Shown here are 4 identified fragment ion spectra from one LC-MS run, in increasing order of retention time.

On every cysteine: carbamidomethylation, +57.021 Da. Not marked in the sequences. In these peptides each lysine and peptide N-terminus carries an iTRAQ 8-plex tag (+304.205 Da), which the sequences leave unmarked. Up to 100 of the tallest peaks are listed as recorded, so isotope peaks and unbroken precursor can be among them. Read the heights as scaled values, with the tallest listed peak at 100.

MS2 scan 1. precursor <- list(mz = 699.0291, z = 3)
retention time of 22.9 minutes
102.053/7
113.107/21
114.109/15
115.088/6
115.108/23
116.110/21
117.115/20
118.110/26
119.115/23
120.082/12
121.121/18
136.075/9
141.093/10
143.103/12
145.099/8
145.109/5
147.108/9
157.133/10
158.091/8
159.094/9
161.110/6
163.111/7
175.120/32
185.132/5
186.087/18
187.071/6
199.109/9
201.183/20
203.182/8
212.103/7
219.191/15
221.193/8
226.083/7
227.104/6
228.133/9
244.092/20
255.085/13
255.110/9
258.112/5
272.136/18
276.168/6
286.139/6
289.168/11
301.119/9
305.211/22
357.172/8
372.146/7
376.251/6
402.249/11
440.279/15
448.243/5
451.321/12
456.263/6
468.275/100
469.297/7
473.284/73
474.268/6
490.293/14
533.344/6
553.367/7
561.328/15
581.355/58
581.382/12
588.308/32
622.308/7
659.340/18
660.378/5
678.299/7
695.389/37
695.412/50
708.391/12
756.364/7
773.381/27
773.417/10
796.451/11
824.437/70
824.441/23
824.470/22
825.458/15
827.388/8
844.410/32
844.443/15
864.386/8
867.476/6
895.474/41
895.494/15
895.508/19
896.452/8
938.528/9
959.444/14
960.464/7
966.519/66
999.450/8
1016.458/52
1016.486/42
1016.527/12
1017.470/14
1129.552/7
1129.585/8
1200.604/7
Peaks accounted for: imm. E = 102.053, reporter = 113.107, reporter = 114.109, reporter = 115.108, reporter = 116.110, reporter = 117.115, reporter = 118.110, reporter = 119.115, reporter = 121.121, imm. Y = 136.075, y(1)-17 = 158.091, y(1) = 175.120, internal AN = 186.087, internal DA = 187.071, internal NE-18 = 226.083, internal LN = 228.133, internal NE = 244.092, y(2)-17 = 272.136, y(5)-17^2+ = 286.139, tag ion = 305.211, y(3) = 402.249, a(1) = 440.279, y(4)-17 = 456.263, b(1) = 468.275, y(4) = 473.284, a(2) = 553.367, b(2) = 581.355, y(5) = 588.308, y(6) = 659.340, b(3) = 695.412, y(7)-17 = 756.364, y(7) = 773.381, a(4) = 796.451, b(4) = 824.441, y(8)-17 = 827.388, y(8) = 844.443, b(5) = 895.474, a(6) = 938.528, y(9) = 959.444, b(6) = 966.519, y(10)-17 = 999.450, y(10) = 1016.486, y(11) = 1129.552, y(12) = 1200.604
Top hit: YLNEAALGDANADAINR
Estimated probability: 99%
Alternatives: none close
Observed mass: 2094.065 Da

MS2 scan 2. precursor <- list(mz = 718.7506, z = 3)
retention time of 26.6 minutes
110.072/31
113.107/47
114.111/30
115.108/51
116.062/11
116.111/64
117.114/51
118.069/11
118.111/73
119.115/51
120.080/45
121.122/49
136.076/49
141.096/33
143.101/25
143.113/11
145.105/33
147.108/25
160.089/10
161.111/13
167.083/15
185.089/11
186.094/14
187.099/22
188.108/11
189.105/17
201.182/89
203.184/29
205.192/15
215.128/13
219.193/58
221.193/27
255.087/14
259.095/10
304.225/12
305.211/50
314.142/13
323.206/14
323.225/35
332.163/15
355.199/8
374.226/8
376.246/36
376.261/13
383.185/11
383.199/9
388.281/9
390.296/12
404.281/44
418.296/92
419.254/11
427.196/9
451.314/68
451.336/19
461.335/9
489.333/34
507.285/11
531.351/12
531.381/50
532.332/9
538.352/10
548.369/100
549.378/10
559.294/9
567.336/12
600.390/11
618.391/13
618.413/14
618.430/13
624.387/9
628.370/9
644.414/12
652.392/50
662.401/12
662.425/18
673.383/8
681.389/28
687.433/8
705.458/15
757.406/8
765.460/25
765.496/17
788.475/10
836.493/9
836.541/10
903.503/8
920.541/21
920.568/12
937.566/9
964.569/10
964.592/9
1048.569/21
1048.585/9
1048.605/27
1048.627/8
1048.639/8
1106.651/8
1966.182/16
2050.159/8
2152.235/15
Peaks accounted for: reporter = 113.107, reporter = 114.111, reporter = 115.108, reporter = 116.111, reporter = 117.114, reporter = 118.111, reporter = 119.115, reporter = 121.122, tag ion = 305.211, internal PSF = 332.163, a(1) = 390.296, b(1) = 418.296, internal NQPS = 427.196, y(1) = 451.314, y(2)-17 = 531.351, b(2) = 531.381, y(2) = 548.369, b(3)-18 = 600.390, b(3) = 618.413, y(3) = 662.425, b(4)-18 = 687.433, b(4) = 705.458, b(5)-18 = 788.475, b(6)-17 = 903.503, b(6) = 920.541, b(7) = 1048.585, y(7) = 1106.651
Top hit: LLSSTNQPSFINPK
Estimated probability: 99%
Alternatives: none close
Observed mass: 2153.230 Da

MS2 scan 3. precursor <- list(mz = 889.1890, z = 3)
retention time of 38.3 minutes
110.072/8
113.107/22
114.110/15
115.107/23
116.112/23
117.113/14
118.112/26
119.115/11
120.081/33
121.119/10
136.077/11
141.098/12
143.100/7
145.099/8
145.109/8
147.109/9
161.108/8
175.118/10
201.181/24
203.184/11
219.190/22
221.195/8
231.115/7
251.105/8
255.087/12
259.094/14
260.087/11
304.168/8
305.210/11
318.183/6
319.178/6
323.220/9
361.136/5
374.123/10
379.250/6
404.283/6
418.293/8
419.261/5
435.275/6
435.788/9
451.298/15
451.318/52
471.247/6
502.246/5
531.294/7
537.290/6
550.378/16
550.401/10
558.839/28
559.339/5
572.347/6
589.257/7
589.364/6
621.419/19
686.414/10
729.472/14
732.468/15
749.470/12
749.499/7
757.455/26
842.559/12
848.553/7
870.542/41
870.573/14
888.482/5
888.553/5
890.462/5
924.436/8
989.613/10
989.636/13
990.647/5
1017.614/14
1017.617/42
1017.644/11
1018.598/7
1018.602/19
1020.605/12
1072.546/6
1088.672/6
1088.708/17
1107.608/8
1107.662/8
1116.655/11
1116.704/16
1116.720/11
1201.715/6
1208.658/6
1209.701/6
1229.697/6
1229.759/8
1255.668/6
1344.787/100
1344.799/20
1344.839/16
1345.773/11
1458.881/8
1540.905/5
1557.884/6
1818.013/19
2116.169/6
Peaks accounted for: reporter = 113.107, reporter = 114.110, reporter = 115.107, reporter = 116.112, reporter = 117.113, reporter = 118.112, reporter = 119.115, reporter = 121.119, internal SGD = 260.087, tag ion = 305.210, internal TSGD = 361.136, y(1) = 451.318, y(2) = 550.378, b(7)^2+ = 558.839, b(7)^2+ iso1 = 559.339, b(2)-17 = 572.347, b(2) = 589.364, y(3) = 621.419, b(3) = 686.414, y(4)-17 = 732.468, y(4) = 749.470, b(4) = 757.455, y(5) = 848.553, b(5) = 870.542, a(6) = 989.613, b(6) = 1017.614, y(7) = 1020.605, y(8) = 1107.608, b(7) = 1116.704, y(9) = 1208.658, b(8) = 1229.759, b(9) = 1344.799, b(11)-18 = 1540.905, b(14) = 1818.013, b(17) = 2116.169
Top hit: RQPALFVIDITSGDVQAVK
Estimated probability: 99%
Alternatives: none close
Observed mass: 2664.545 Da

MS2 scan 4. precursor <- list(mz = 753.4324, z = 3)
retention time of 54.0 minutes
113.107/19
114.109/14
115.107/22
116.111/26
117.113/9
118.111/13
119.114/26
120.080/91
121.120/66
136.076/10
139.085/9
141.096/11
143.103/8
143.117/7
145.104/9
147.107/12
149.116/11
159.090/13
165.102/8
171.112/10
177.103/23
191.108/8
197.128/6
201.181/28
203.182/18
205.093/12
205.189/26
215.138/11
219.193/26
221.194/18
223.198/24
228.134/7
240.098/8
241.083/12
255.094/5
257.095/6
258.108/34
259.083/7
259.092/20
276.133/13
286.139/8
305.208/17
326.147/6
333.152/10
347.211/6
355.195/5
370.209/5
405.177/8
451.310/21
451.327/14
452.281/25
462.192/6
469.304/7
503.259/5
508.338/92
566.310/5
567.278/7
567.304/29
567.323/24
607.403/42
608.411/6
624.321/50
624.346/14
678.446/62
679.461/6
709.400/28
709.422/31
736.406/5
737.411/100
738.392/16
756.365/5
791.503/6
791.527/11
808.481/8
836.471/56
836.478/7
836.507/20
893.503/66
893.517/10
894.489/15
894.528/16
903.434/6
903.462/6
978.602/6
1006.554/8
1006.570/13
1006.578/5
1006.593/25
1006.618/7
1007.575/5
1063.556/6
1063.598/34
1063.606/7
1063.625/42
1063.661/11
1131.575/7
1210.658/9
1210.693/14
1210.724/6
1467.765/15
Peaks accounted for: reporter = 113.107, reporter = 114.109, reporter = 115.107, reporter = 116.111, reporter = 117.113, reporter = 118.111, reporter = 119.114, reporter = 121.120, internal GLG = 228.134, internal DGL = 286.139, internal GFQ = 333.152, internal FQE = 405.177, y(1) = 451.310, b(1) = 452.281, y(2) = 508.338, b(2) = 567.304, y(3) = 607.403, y(3) iso1 = 608.411, b(3) = 624.321, y(4) = 678.446, b(4) = 737.411, y(5) = 791.527, a(5) = 808.481, b(5) = 836.478, b(6) = 893.503, b(7) = 1006.593, b(8) = 1063.606, b(9) = 1210.693, b(11) = 1467.765
Top hit: FDGLVGLGFQEIAVGK
Estimated probability: 99%
Alternatives: none close
Observed mass: 2257.275 Da

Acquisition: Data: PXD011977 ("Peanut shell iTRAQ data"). The sample was sourced from Arachis hypogaea. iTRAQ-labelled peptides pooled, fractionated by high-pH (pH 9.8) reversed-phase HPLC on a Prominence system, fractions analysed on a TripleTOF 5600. Protease used: trypsin. Data acquired on TripleTOF 5600.